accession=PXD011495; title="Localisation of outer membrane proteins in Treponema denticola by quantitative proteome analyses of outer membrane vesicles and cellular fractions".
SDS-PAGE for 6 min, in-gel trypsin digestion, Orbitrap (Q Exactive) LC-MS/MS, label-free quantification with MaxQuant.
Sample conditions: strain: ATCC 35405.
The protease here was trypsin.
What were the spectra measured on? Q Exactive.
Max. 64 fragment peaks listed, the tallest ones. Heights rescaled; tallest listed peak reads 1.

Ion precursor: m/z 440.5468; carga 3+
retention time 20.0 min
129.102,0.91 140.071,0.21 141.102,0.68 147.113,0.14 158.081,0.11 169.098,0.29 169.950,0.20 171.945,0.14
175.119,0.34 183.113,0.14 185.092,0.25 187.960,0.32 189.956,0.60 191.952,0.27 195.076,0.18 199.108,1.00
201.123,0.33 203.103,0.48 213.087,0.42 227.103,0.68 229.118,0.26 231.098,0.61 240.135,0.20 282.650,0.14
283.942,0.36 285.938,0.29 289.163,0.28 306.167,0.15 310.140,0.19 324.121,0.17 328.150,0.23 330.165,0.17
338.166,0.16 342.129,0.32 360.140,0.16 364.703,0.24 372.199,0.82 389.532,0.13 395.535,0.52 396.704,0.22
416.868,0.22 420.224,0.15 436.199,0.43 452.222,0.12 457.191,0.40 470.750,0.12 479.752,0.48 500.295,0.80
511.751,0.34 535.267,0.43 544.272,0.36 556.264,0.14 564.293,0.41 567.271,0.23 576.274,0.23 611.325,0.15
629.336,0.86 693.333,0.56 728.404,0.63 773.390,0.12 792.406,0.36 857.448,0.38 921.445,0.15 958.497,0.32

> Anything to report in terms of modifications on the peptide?
Yes, the following: oxidation on M9.

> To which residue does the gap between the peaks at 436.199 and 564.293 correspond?
The difference is 128.094, which corresponds to lysine (K), residue mass 128.095.

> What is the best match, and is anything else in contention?
APETEVEKM(ox)NR 0.99

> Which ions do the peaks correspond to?
175.119,y1
289.163,y2
436.199,y3
564.293,y4
282.650,y4^2
693.333,y5
792.406,y6
396.704,y6^2
921.445,y7
511.751,y8^2
576.274,y9^2
416.868,y10^3
169.098,b2
372.199,y3-64
500.295,y4-64
629.336,y5-64
338.166,y5-18^2
728.404,y6-64
857.448,y7-64
452.222,y7-18^2
958.497,y8-64
479.752,y8-64^2
544.272,y9-64^2
567.271,y9-18^2
141.102,a2
310.140,internal PET-18
328.150,internal PET
330.165,internal TEV
342.129,internal ETE-18
360.140,internal ETE
457.191,internal PETE
556.264,internal PETEV